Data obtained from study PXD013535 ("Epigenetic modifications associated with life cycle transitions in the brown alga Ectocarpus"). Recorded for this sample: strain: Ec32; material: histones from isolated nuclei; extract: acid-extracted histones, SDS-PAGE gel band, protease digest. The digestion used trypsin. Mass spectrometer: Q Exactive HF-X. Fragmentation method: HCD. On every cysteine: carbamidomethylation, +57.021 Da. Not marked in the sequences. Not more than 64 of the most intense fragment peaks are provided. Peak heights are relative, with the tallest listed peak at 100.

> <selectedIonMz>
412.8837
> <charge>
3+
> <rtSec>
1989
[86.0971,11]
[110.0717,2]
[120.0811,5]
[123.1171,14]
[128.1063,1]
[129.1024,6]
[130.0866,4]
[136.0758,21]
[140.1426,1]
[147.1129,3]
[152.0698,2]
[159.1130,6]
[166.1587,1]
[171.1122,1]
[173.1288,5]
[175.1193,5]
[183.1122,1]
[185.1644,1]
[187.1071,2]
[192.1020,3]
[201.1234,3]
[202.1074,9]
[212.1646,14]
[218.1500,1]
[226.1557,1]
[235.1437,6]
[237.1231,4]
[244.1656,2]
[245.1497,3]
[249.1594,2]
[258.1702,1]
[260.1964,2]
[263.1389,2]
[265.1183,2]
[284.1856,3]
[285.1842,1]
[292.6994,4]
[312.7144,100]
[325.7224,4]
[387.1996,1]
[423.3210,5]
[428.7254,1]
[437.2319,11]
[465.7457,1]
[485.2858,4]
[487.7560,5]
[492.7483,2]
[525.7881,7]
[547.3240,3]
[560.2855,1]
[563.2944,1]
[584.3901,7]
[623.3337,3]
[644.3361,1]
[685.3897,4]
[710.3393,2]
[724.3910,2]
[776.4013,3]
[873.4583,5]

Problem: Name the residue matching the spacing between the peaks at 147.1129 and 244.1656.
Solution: A gap of 97.0527 fits proline (P), residue mass 97.0528.

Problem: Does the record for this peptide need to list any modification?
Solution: No modifications to list.

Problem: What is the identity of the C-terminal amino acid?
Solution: Lysine [K].

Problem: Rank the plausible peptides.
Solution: VYTPNDRFPK [0.99]

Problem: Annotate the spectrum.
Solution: 120.0811 imm F, 129.1024 y1-H2O, 130.0866 y1-NH3, 136.0758 imm Y, 147.1129 y1, 226.1557 y2-H2O, 235.1437 a2, 244.1656 y2, 263.1389 b2, 437.2319 y7^2+, 487.7560 y8^2+, 560.2855 y9-H2O^2+, 776.4013 y6, 873.4583 y7

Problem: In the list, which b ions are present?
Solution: b2.